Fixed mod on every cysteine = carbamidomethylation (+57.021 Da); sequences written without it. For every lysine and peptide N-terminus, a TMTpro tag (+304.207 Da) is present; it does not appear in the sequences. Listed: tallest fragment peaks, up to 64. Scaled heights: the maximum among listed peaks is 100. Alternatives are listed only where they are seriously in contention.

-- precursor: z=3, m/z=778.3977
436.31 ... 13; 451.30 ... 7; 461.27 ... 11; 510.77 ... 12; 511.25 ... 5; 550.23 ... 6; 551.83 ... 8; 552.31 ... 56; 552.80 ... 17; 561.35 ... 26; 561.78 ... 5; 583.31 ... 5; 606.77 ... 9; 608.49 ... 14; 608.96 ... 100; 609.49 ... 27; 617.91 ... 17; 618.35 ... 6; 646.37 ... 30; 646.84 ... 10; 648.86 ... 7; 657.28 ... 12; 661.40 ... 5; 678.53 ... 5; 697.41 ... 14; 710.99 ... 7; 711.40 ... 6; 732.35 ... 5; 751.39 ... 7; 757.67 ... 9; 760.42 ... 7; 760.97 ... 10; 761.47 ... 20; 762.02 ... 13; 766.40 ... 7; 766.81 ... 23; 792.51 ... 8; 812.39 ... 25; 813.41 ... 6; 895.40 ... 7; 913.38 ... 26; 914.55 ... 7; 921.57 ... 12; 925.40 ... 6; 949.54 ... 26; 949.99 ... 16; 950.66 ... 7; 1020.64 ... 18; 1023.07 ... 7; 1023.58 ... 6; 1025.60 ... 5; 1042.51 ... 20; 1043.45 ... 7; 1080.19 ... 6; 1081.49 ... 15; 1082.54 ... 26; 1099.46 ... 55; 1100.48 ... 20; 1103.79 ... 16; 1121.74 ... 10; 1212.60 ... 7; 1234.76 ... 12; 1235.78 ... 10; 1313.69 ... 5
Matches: {"ILFNEVTIGETDNM(ox)FNR": "confident, 99%"}
Mods: oxidation on M14 | Formula: C96[13C]7H162N24[15N]2O33S | Calculated monoisotopic mass: 2332.1694 Da | Precursor mass error: +0.8 ppm | Cleavages seen: 14 of 16 | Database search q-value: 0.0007 | Neutral mass: 2332.171 Da | Residues the ladder does not order: I1-F3
Peak annotations: y3 +FNR 436.31 | y4 +M(ox) 583.31 | y5 +N 697.41 | y6 +D 812.39 | y7 +T 913.38 | y8 +E 1042.51 | y9 +G 1099.46 | y9^2 550.23 | y10 +I 1212.60 | y10^2 606.77 | y11 +T 1313.69 | y11^2 657.28 | b3 +ILF 678.53 | b4 +N 792.51 | b5 +E 921.57 | b6 +V 1020.64 | b7 +T 1121.74 | b8 +I 1234.76 | b8^2 617.91 | b9^2 +G 646.37 | b10^2 +E 710.99 | b11^2 +T 761.47 | b15^2 1023.07 | b16^2 +N 1080.19 | y7-H2O 895.40 | y9-H2O 1081.49 | b8-H2O^2 608.96 | b14^2 or y16-H2O^2 949.54 | y6 iso1 813.41 | y7 iso1 914.55 | y8 iso1 1043.45 | y9 iso1 1100.48 | b8 iso1 1235.78

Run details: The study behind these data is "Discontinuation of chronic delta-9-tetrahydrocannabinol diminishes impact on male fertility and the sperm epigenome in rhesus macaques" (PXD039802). The analysed material came from Macaca mulatta. Conditions of this sample: run type: fraction series; material: seminal fluid; mixed conditions: pre-THC, moderate THC, heavy THC and post-discontinuation samples plus pooled reference. The proteins were cleaved with trypsin. Instrument = Orbitrap Fusion. Fragment m/z values are accurate only to about 0.5.